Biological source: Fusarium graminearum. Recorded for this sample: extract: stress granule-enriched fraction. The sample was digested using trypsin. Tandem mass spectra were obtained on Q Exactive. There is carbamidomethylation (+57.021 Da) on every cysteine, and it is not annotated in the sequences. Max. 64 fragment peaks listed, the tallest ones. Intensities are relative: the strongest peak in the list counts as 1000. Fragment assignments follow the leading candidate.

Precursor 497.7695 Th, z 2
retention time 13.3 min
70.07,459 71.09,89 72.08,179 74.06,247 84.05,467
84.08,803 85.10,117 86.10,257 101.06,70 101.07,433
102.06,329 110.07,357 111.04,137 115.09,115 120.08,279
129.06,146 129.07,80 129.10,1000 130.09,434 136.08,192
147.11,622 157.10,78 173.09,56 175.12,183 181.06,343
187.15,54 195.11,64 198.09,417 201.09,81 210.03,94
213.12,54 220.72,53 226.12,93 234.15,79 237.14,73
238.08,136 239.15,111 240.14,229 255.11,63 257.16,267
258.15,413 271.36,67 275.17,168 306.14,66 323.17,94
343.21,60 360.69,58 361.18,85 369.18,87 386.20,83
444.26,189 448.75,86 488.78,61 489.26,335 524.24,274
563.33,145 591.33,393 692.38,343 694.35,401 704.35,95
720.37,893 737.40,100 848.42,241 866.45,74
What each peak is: 72.08 [V immonium], 74.06 [T immonium], 84.05 [E-18 immonium], 84.08 [K-17 immonium], 101.07 [Q immonium], 102.06 [E immonium], 120.08 [F immonium], 129.10 [y1-18], 130.09 [y1-17], 147.11 [y1], 239.15 [b2-17], 257.16 [y2-18], 258.15 [y2-17], 275.17 [y2], 343.21 [b3], 360.69 [b6^2], 361.18 [y6-18^2], 386.20 [y3-18], 444.26 [b4], 489.26 [precursor-17^2], 563.33 [a5], 591.33 [b5], 692.38 [a6], 720.37 [b6]
Proposed peptide: RVSTFEQK
Reliability: 0.99
Lower-ranked matches: none
Mods: none
Calculated mass: 993.5243 Da
Precursor mass error: +0.1 ppm
Share of listed intensity explained: 59%
Source protein: Mitochondrial inner membrane magnesium transporter MRS2 (MRS2, Q4I298)
Location: 328-335
Neutral mass: 993.524 Da